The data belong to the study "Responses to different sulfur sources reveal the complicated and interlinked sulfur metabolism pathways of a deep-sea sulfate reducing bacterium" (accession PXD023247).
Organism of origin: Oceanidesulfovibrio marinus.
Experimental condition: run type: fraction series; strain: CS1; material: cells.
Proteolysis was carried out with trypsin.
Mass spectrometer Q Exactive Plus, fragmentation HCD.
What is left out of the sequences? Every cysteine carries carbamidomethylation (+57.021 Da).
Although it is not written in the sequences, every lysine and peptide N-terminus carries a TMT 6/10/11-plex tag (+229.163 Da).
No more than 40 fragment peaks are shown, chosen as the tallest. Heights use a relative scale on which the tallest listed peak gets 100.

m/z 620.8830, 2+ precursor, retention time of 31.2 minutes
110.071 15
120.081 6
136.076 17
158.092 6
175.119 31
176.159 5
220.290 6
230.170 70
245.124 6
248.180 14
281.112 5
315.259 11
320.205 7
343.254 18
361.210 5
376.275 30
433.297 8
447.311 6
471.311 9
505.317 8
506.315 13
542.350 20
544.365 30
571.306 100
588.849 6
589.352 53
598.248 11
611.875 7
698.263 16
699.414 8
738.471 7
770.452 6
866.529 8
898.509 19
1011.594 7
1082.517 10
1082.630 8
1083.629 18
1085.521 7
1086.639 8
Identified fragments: 175.119 [y1], 699.414 [y6], 770.452 [y7], 898.509 [y9], 343.254 [b1], 471.311 [b3], 542.350 [b4], 738.471 [b6], 866.529 [b7], 158.092 [y1-NH3], 245.124 [y2-NH3], 315.259 [a1], 611.875 [precursor-H2O^2], 230.170 [whole tag]
First choice: LGAAPVQLSR (very high)
Monoisotopic mass: 1239.7502 Da | Error: +1.0 ppm | Explained intensity: 35% | Bond coverage: 6 of 9